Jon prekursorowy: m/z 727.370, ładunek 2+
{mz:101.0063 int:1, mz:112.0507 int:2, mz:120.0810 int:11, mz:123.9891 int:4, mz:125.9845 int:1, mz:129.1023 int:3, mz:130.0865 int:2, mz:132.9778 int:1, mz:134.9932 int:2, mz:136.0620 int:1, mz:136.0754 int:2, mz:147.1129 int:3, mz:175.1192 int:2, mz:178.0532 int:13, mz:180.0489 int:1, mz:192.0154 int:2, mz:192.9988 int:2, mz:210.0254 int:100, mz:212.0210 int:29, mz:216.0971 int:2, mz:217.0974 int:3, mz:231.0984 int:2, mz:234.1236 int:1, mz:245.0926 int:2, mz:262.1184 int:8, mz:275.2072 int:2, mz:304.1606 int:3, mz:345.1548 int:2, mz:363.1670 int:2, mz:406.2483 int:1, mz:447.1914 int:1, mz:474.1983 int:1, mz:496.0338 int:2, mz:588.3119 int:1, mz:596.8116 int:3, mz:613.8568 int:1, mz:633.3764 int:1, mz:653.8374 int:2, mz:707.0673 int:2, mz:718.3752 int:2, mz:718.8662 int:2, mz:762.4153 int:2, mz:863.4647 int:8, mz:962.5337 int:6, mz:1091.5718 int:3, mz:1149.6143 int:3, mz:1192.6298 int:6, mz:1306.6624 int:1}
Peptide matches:
  FNTEVTENLMKK (0.99)
Mods: none
Monoisotopic mass: 1452.7283 Da
Explained intensity: 29%
Bonds covered: 10 of 11
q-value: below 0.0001
Protein match: Large ribosomal subunit protein uL5 (rplE, Q99S33)
Location: 8-19
Ions assigned:
immonium F	120.0810
y1-H2O	129.1023
y1-NH3	130.0865
y1	147.1129
a2	234.1236
b2-NH3	245.0926
b2	262.1184
y2	275.2072
b3-H2O	345.1548
b3	363.1670
y3	406.2483
b4-H2O	474.1983
y10^2+	596.8116
y5	633.3764
y11^2+	653.8374
parent-H2O^2+	718.3752
parent-NH3^2+	718.8662
y6	762.4153
y7	863.4647
y8	962.5337
y9	1091.5718
y10	1192.6298
y11	1306.6624

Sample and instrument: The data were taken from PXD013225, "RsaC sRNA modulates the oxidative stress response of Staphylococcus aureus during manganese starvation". The origin of the sample is Staphylococcus aureus. Recorded for this sample: material: cytoplasmic proteins; method: label-free nanoLC-MS/MS. Protein cleavage by trypsin.